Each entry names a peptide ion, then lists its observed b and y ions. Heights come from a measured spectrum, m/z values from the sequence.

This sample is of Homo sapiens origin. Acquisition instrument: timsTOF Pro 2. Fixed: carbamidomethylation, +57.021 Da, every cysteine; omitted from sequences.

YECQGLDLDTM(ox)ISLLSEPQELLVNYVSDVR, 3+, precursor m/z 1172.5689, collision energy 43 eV
476.246/557 (y4)
476.248/341 (y8^2+)
575.315/291 (y5)
581.202/468 (b4)
738.378/316 (y6)
751.308/948 (b6)
766.409/873 (y13^2+)
852.421/797 (y7)
874.447/999 (y15^2+)
930.989/164 (y16^2+)
951.489/291 (y8)
979.419/164 (b8)
1031.047/531 (y18^2+)
1094.446/139 (b9)
1455.613/658 (b12)
1531.812/139 (y13)

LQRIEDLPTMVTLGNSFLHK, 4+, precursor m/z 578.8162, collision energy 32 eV
284.172/577 (y2)
397.256/500 (y3)
398.251/255 (b3)
401.714/311 (y7^2+)
458.256/810 (y8^2+)
508.780/111 (y9^2+)
511.335/300 (b4)
533.798/300 (b9^2+)
544.324/455 (y4)
558.314/522 (y10^2+)
631.356/466 (y5)
640.378/155 (b5)
674.358/144 (y12^2+)
745.399/111 (y6)
755.405/843 (b6)
784.429/255 (b14^2+)
802.421/621 (y7)
868.489/699 (b7)
915.505/566 (y8)
1016.552/999 (y9)
1066.589/377 (b9)
1115.621/244 (y10)

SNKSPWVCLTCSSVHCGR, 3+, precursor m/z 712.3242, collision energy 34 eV
417.209/434 (b4)
514.262/550 (b5)
529.230/695 (y4)
532.224/999 (y9^2+)
802.362/145 (y7)
962.393/304 (y8)
1063.441/145 (y9)
1072.524/159 (b9)
1336.556/145 (y11)